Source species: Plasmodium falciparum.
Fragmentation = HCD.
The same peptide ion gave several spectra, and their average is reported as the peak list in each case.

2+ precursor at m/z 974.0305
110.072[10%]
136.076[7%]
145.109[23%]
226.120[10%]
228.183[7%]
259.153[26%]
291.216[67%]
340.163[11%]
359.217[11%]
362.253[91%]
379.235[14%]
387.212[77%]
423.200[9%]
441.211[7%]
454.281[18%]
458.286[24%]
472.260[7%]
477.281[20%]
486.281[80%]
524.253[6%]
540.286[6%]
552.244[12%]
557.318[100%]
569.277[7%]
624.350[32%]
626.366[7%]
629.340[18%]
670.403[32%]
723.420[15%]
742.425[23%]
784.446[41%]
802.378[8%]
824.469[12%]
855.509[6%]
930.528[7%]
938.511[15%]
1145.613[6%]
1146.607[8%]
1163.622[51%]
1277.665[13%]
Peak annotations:
291.216	y1+
362.253	y2+
477.281	y3+
624.350	y4+
723.420	y5+
824.469	y6+
938.511	y7+
1163.622	y9+
1277.665	y10+
259.153	b1+
387.212	b2+
486.281	b3+
557.318	b4+
670.403	b5+
784.446	b6+
1145.613	y9-H2O+
359.217	a2+
458.286	a3+
226.120	int(PQ)
340.163	int(NPQ)
441.211	int(PQNT)
540.286	int(PQNTV)
145.109	cleaved tag
1146.607	y9-H2O+ isotope
Assignment: (+144.10)-NQVALNPQNTVFDAK(+144.10) (0.99)
Formula: C80[13C]6H139N23[15N]2O26; Calculated mass: 1946.0465 Da; Matched intensity: 82%